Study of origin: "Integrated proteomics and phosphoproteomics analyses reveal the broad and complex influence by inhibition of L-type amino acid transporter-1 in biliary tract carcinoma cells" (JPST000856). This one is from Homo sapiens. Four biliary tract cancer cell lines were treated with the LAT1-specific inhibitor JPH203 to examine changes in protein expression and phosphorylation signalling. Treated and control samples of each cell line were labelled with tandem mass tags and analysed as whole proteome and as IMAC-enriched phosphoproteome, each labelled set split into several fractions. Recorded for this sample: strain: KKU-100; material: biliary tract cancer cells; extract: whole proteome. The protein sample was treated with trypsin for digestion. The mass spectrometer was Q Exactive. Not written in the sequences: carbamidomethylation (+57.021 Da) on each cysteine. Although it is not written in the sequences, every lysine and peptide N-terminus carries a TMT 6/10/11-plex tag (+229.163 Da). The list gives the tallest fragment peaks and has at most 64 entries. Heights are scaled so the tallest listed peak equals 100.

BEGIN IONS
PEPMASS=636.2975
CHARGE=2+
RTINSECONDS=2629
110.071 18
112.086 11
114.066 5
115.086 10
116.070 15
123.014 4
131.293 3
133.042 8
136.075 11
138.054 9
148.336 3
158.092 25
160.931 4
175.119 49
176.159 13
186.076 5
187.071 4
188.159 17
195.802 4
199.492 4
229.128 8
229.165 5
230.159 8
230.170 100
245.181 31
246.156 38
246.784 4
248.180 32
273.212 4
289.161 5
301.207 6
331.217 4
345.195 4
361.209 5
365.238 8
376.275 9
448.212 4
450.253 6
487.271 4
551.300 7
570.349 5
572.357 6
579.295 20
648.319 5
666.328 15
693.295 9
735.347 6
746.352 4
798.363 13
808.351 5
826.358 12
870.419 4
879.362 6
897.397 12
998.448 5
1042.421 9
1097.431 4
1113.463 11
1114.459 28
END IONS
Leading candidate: YGESCAEAR
Confidence in the match: 0.99
Modified residues: only the fixed ones | Bonds covered: 8 of 8 | Protein match: Synaptotagmin-12 (SYT12, Q8IV01) | Position in protein: 66-74 | Precursor neutral mass: 1270.580 Da
Labelled peaks:
intact tag: 230.170
y1: 175.119
y2: 246.156
y1-NH3: 158.092
b3: 579.295
b4: 666.328
a5: 798.363
b6: 897.397
b5: 826.358
immonium R-NH3: 112.086
immonium Y: 136.075
y6: 693.295
y2-NH3: 229.128
a1: 365.238
immonium C(cam): 133.042
a3: 551.300
y8: 879.362
b2: 450.253
b5-H2O: 808.351
b4-H2O: 648.319